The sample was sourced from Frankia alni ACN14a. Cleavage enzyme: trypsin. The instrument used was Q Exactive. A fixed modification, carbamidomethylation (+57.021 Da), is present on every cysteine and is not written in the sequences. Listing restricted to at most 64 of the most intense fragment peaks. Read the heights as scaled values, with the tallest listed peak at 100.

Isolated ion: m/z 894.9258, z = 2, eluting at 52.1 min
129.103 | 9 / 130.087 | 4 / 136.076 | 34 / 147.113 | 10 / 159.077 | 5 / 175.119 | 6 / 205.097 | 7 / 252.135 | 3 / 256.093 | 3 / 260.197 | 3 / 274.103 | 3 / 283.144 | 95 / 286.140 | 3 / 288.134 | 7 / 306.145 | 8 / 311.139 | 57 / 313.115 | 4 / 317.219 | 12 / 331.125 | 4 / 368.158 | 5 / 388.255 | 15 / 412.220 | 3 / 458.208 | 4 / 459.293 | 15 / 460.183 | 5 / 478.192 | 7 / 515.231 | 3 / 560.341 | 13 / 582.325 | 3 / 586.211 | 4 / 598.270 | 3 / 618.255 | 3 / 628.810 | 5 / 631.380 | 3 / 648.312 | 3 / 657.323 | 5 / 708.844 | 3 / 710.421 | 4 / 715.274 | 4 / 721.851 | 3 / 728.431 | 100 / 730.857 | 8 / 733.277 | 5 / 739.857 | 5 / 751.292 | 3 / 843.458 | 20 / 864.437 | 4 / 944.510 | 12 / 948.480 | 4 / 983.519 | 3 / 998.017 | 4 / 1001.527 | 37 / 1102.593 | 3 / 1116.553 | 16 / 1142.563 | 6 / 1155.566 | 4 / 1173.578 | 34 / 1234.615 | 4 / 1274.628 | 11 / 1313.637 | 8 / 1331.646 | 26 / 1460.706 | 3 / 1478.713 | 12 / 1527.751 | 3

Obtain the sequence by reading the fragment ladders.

Precursor neutral mass is 1787.837 Da (m/z 894.9258, charge state 2+).

Stepping through the y ions from the C-terminus, beginning from water plus a proton (19.018):
y1 147.113: +128.095 = K
y2 260.197: +113.084 = L/I
y3 317.219: +57.022 = G
y4 388.255: +71.036 = A
y5 459.293: +71.038 = A
y6 560.341: +101.048 = T
y7 631.380: +71.039 = A
y8 728.431: +97.051 = P
y9 843.458: +115.027 = D
y10 944.510: +101.052 = T
y11 1001.527: +57.017 = G
y12 1116.553: +115.026 = D
y13 1173.578: +57.025 = G
y14 1274.628: +101.050 = T
y15 1331.646: +57.018 = G
y16 1478.713: +147.067 = F
Whole peptide (MH+) minus the last y ion: 310.13 = a gap that may be F + Y (this step gives no order)

In the b series, reading runs from the N-terminus and begins at a proton (1.007):
b2 311.139: +310.132 = a gap that may be F + Y (this step gives no order)
b3 458.208: +147.069 = F
b4 515.231: +57.023 = G

The steps fix <gap 310.132>FGTGDGTDPATAAGLK, where a mass stands for residues that they leave open. Each L may be isoleucine.

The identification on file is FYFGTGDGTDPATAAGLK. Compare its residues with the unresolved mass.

The gap of 310.132 is FY, calculated 310.132.
Peptide mass: 1787.837 Da (calculated).

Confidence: 99%
What each peak is:
- 728.431: y8
- 283.144: a2
- 311.139: b2
- 1001.527: y11
- 136.076: imm Y
- 1173.578: y13
- 1331.646: y15
- 843.458: y9
- 1116.553: y12
- 388.255: y4
- 459.293: y5
- 560.341: y6
- 317.219: y3
- 1478.713: y16
- 944.510: y10
- 1274.628: y14
- 147.113: y1
- 129.103: y1-H2O
- 730.857: y16-H2O²⁺
- 306.145: int(FGT)
- 1313.637: y15-H2O
- 288.134: int(FGT-H2O)
- 205.097: int(FG)
- 159.077: int(GT)
- 628.810: y14-H2O²⁺
- 368.158: int(YFG)
- 739.857: y16²⁺
- 657.323: y15-H2O²⁺
- 331.125: int(GTGD)
- 130.087: y1-NH3
- 710.421: y8-H2O
- 458.208: b3
- 1155.566: y13-H2O
- 515.231: b4
- 983.519: y11-H2O
- 631.380: y7
- 260.197: y2
- 256.093: int(TGD-H2O)
- 274.103: int(TGD)
- 1460.706: y16-H2O
- 598.270: b5-H2O
- 412.220: int(PATAA)